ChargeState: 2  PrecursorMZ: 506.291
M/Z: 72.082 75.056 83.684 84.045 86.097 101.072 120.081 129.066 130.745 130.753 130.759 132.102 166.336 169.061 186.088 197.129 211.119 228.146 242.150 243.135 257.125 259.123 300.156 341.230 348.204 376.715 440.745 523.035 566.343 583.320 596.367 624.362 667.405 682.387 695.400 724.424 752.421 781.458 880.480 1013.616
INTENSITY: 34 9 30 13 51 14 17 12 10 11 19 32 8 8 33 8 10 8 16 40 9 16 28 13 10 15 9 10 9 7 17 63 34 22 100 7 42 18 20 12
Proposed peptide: ARLPWAGQL (prob. 99%)
Elemental formula: C47H74N14O11 | Backbone bonds with an ion: 6 of 8 | Organism: Homo sapiens | Neutral mass: 1010.567 Da | Residues the ladder does not order: A1-R2, P4-W5
Peak identities: 84.05 (imm. Q-NH3), 86.10 (imm. L/I), 101.07 (imm. Q), 129.07 (int. AG), 132.10 (y1), 186.09 (int. GQ), 211.12 (b2-NH3), 228.15 (b2), 242.15 (y2-H2O), 243.14 (y2-NH3), 257.13 (int. AGQ), 300.16 (y3-NH3), 341.23 (b3), 348.20 (b6²⁺), 376.72 (b7²⁺), 440.75 (b8²⁺), 596.37 (a5), 624.36 (b5), 667.41 (a6), 695.40 (b6), 724.42 (a7), 752.42 (b7), 880.48 (b8)

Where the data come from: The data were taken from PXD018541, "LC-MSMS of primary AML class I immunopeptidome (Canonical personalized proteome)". Origin (species): Homo sapiens. Enzyme field: none; sample not digested. What were the spectra measured on? Q Exactive HF.